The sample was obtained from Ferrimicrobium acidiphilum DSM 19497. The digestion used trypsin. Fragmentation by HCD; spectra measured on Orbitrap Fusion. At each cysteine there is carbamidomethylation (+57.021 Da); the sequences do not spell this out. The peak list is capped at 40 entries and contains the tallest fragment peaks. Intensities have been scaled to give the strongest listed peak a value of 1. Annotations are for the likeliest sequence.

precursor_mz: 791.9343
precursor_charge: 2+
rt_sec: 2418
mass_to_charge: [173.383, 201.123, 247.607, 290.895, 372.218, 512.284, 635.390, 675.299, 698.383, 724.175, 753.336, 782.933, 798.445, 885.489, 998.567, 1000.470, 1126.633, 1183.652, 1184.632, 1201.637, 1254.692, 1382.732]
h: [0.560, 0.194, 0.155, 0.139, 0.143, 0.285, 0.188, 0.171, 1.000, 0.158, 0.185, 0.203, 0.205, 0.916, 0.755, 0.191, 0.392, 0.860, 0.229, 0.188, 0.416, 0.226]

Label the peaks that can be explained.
{"635.390": "y5", "798.445": "y6", "885.489": "y7", "998.567": "y8", "1126.633": "y9", "1183.652": "y10", "1254.692": "y11", "1382.732": "y13", "201.123": "b2", "698.383": "b8", "782.933": "p-18^2"}

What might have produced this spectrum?
VTGAAGQISYSLLFR - 0.99